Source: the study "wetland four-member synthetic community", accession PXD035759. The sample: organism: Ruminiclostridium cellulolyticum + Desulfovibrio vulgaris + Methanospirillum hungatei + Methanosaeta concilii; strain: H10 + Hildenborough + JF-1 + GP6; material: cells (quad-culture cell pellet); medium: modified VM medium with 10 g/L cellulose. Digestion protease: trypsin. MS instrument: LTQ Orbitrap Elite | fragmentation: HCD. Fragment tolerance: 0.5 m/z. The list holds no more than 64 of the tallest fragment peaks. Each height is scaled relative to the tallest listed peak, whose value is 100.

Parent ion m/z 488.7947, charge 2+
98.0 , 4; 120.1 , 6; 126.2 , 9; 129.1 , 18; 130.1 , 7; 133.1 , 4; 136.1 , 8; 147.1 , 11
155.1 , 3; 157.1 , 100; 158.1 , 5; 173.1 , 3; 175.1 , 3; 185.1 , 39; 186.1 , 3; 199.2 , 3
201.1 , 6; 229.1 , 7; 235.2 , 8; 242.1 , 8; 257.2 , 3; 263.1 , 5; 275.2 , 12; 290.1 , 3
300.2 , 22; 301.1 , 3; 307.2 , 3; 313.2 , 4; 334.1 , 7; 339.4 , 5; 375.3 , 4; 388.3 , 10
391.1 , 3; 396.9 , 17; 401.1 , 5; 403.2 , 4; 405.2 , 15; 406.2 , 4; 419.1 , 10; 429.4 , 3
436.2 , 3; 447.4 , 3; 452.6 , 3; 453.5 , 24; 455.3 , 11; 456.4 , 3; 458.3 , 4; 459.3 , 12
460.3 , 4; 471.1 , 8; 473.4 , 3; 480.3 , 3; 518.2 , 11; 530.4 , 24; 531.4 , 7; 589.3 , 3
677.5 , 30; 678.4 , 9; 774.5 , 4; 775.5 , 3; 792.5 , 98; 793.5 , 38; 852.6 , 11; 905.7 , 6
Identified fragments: immonium F = 120.1, y1-H2O = 129.1, y1 = 147.1, a2 = 157.1, b2 = 185.1, y2-H2O = 257.2, y2 = 275.2, b3 = 300.2, y6^2 = 339.4, y3 = 388.3, y7^2 = 396.9, y8^2 = 453.5, y4 = 459.3, y4 isotope = 460.3, b5 = 518.2, y5 = 530.4, y5 isotope = 531.4, b6 = 589.3, y6 = 677.5, y6 isotope = 678.4, y7-H2O = 774.5, y7 = 792.5, y7 isotope = 793.5, y8 = 905.7
Rank 1: ALDFAALKK (confidence 99%)
Chemical formula: C46H77N11O12
Calculated mass: 975.5753 Da
Error: -0.5 ppm
Bond coverage: 8 of 8
Neutral mass: 975.575 Da
Peptide ends: one end was not made by the enzyme
Order not shown by the fragments: none